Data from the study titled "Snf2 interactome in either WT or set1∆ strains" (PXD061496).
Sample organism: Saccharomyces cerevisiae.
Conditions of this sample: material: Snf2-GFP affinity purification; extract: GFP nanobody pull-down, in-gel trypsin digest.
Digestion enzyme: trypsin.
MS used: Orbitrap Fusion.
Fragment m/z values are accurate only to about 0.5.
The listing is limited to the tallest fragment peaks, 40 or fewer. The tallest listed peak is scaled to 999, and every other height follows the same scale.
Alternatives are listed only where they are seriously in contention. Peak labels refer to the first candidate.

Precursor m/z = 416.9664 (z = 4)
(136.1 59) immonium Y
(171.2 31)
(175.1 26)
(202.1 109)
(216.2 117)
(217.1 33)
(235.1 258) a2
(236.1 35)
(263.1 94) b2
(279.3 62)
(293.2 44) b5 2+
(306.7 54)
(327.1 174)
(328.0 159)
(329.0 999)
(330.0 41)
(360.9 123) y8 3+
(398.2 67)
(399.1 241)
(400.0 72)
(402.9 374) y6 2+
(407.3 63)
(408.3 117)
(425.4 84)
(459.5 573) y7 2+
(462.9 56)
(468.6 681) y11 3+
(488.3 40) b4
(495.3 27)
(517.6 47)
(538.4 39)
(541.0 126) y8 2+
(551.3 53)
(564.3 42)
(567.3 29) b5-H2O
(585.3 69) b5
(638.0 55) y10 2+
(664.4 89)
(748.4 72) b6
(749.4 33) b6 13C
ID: DFKPPYIYSH[Carbamidomethyl]VNK (moderate, 65%)
Precursor neutral mass: 1663.836 Da